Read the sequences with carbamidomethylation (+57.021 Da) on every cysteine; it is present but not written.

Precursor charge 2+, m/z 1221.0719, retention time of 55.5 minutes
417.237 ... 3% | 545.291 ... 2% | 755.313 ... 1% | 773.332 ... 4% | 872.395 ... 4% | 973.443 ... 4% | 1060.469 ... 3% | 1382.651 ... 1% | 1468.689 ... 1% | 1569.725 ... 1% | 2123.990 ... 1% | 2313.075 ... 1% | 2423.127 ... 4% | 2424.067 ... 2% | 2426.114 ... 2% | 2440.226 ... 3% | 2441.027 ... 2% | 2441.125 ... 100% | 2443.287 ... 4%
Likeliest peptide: AGGMGDQGVVTSPDAFSQFWNAAK - 0.60; else anything else - 0.40
Matched peaks: 755.313 b9-H2O; 773.332 b9; 872.395 b10; 973.443 b11; 1060.469 b12; 1468.689 y13; 1569.725 y14; 2313.075 y22; 2441.125 prec

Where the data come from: Derived from Chryseobacterium nematophagum. The sample: material: culture supernatant (secreted proteins); time: overnight culture; extract: TCA precipitation. The digesting enzyme was trypsin. Analysis was carried out on timsTOF HT.